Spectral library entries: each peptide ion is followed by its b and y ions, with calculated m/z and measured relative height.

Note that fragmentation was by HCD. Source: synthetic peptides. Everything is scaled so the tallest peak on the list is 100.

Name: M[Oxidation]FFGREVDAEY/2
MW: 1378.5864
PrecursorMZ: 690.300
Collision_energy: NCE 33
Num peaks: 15
182.081 100 y1
295.111 22 b2
311.124 5 y2
392.676 6 b6²⁺
442.180 15 b3
499.724 54 b8²⁺
599.763 8 b10²⁺
784.345 9 b6
883.413 16 b7
938.421 19 y8
998.440 69 b8
1069.477 46 b9
1085.490 32 y9
1198.520 31 b10
1232.558 8 y10

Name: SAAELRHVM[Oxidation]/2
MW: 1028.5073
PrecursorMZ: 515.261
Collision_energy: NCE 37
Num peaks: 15
159.076 70 b2
166.053 100 y1
230.114 20 b3
265.122 10 y2
359.156 8 b4
383.204 47 b7²⁺
432.738 9 b8²⁺
436.226 11 y7²⁺
558.282 15 y4
628.341 39 b6
671.366 24 y5
765.400 53 b7
800.408 24 y6
864.469 7 b8
871.445 29 y7

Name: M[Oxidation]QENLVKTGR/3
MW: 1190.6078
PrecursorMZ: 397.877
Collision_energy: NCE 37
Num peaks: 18
167.098 1 y3²⁺
175.119 18 y1
231.145 6 y4²⁺
232.140 18 y2
276.101 6 b2
280.679 5 y5²⁺
333.188 74 y3
337.221 5 y6²⁺
394.243 4 y7²⁺
405.144 3 b3
458.764 2 y8²⁺
461.283 100 y4
519.187 5 b4
560.352 42 y5
632.271 2 b5
673.436 7 y6
787.478 6 y7
916.521 1 y8

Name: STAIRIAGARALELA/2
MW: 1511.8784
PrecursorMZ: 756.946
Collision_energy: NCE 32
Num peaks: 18
189.087 5 b2
203.139 18 y2
260.124 16 b3
373.208 9 b4
499.299 34 b10²⁺
529.309 20 b5
534.817 5 b11²⁺
570.846 4 y11²⁺
591.359 7 b12²⁺
627.388 7 y12²⁺
642.393 10 b6
655.881 100 b13²⁺
662.907 11 y13²⁺
712.423 48 b14²⁺
713.430 12 b7
800.462 17 y8
871.500 34 y9
984.584 44 y10

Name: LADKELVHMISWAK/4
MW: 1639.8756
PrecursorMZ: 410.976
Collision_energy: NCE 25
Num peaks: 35
147.113 6 y1
185.128 3 b2
218.150 5 y2
246.134 1 y4²⁺
279.150 1 b5²⁺
300.155 1 b3
302.840 1 b8³⁺
362.204 1 y9³⁺
368.197 1 y6²⁺
404.229 3 y3
413.225 1 b11³⁺
436.726 10 y7²⁺
447.916 8 y11³⁺
453.756 9 b8²⁺
486.259 24 y12³⁺
486.260 24 y8²⁺
491.261 13 y4
509.938 100 y13³⁺
519.276 4 b9²⁺
542.802 5 y9²⁺
557.293 2 b5
575.818 1 b10²⁺
604.345 9 y5
607.324 8 y10²⁺
619.334 2 b11²⁺
670.377 1 b6
671.371 7 y11²⁺
728.884 2 y12²⁺
735.386 11 y6
769.445 3 b7
872.445 2 y7
906.504 1 b8
971.513 1 y8
1037.545 1 b9
1213.640 1 y10

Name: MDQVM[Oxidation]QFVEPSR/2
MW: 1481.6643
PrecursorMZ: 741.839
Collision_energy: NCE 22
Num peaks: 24
175.119 4 y1
247.075 4 b2
262.151 2 y2
359.204 100 y3
375.133 30 b3
474.202 18 b4
488.246 64 y4
505.242 2 y8²⁺
554.776 3 y9²⁺
587.315 23 y5
618.806 21 y10²⁺
621.237 12 b5
676.319 7 y11²⁺
734.383 25 y6
749.296 7 b6
862.442 24 y7
896.364 14 b7
995.432 28 b8
1009.477 47 y8
1108.546 16 y9
1124.475 34 b9
1236.604 2 y10
1308.560 2 b11
1351.631 2 y11

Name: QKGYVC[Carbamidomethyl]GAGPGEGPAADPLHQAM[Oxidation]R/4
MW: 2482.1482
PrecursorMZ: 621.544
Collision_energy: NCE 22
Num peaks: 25
408.205 5 y11³⁺
432.705 14 b8²⁺
434.727 20 y7²⁺
461.216 17 b9²⁺
521.584 100 y15³⁺
538.253 4 b11²⁺
540.591 61 y16³⁺
564.270 11 y17³⁺
576.314 4 b5
583.278 5 y18³⁺
602.774 20 b12²⁺
611.803 39 y11²⁺
631.285 11 b13²⁺
636.621 22 y19³⁺
640.314 57 y12²⁺
704.836 14 y13²⁺
733.346 18 y14²⁺
736.345 6 b6
781.873 55 y15²⁺
793.366 4 b7
808.362 4 b17²⁺
810.383 46 y16²⁺
864.403 20 b8
874.413 17 y18²⁺
921.425 23 b9